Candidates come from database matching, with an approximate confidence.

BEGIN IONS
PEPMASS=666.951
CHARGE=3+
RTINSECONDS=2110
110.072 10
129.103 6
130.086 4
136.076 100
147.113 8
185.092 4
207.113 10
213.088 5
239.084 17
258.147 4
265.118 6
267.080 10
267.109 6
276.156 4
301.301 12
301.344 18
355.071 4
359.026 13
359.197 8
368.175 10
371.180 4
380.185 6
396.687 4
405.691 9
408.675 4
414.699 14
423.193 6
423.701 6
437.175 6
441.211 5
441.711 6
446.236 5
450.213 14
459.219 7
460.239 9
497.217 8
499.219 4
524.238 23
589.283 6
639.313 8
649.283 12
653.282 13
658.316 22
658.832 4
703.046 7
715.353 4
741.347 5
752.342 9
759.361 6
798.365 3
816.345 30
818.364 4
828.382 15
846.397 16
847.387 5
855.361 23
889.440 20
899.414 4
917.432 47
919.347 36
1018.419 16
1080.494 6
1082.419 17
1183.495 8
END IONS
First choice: TTRSPDTSAYCYETM[+15.9949]EK
Certainty: very high, 99%
Molecular formula: C82H127N21O33S2
Matched intensity: 72%
Cleavages seen: 12 of 16
Protein: Microtubule-associated protein 1B (Map1b, P14873)
Residues: 2027-2043
Protein's organism: Mus musculus
Observed mass: 1997.831 Da
Residues the ladder does not order: T1-S4, P5-D6
Peaks accounted for:
147.113	y1+ +K
276.156	y2+ +E
423.193	y3+ +M[+15.9949]
524.238	y4+ +T
653.282	y5+ +E
816.345	y6+ +Y
408.675	y6++
919.347	y7+ +C
1082.419	y8+ +Y
446.236	b4+
658.316	b6+ +PD
759.361	b7+ +T
380.185	b7++
846.397	b8+ +S
423.701	b8++
917.432	b9+ +A
459.219	b9++
1080.494	b10+ +Y
1183.495	b11+ +C
129.103	y1-H2O+
130.086	y1-NH3+
258.147	y2-H2O+
460.239	y4-CH4SO+
589.283	y5-CH4SO+
752.342	y6-CH4SO+
1018.419	y8-CH4SO+
185.092	b2-H2O+
741.347	b7-H2O+
371.180	b7-H2O++
828.382	b8-H2O+
414.699	b8-H2O++
899.414	b9-H2O+
450.213	b9-H2O++
889.440	a9+
213.088	PD internal
239.084	YC-CO internal
267.080	YC internal
136.076	Imm-Y

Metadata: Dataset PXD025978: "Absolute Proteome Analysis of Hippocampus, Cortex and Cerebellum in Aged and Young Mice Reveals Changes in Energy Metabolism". Derived from Mus musculus. Recorded for this sample: strain: C57BL/10J; extract: SDS lysate, MED FASP LysC and trypsin digest. Enzymatic digestion was performed using trypsin. The measurements used Q Exactive HF as the mass spectrometer and HCD for fragmentation.